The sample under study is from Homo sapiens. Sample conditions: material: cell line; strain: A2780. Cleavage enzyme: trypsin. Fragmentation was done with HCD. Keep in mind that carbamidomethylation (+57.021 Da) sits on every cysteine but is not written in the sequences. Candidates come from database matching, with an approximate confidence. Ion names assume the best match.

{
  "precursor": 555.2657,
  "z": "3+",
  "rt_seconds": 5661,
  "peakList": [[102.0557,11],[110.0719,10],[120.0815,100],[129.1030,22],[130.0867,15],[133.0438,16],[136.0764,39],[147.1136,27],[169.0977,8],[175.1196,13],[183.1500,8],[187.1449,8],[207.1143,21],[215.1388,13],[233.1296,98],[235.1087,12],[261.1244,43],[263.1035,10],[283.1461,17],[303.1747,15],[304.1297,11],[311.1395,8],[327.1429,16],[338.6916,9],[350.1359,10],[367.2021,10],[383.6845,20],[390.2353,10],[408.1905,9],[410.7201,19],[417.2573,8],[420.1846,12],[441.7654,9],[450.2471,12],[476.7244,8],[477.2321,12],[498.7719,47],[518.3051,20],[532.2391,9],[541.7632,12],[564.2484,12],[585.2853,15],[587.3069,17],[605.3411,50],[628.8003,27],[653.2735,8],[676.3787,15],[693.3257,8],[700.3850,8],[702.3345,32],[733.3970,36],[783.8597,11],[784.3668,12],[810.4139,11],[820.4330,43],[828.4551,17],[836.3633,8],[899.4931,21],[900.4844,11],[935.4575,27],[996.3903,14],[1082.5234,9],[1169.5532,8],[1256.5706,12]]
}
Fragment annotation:
mz,ion
147.1136,y1
417.2573,y3
518.3051,y4
605.3411,y5
303.1747,y5²⁺
676.3787,y6
338.6916,y6²⁺
733.3970,y7
367.2021,y7²⁺
820.4330,y8
410.7201,y8²⁺
935.4575,y9
1082.5234,y10
541.7632,y10²⁺
1169.5532,y11
585.2853,y11²⁺
1256.5706,y12
628.8003,y12²⁺
702.3345,y13²⁺
783.8597,y14²⁺
261.1244,b2
408.1905,b3
129.1030,y1-H2O
130.0867,y1-NH3
693.3257,y13-H2O²⁺
564.2484,b5-H2O
233.1296,a2
207.1143,internal FS-CO
235.1087,internal FS
263.1035,internal FD
283.1461,internal YF-CO
311.1395,internal YF
350.1359,internal SFD
120.0815,imm(F)
136.0764,imm(Y)
784.3668,y14²⁺ isotope
Peptide candidates:
  PYFSSFDSGASTNRK, probability 99%
Chemical formula: C73H106N20O25; Bonds covered: 13 of 14; Neutral mass: 1662.775 Da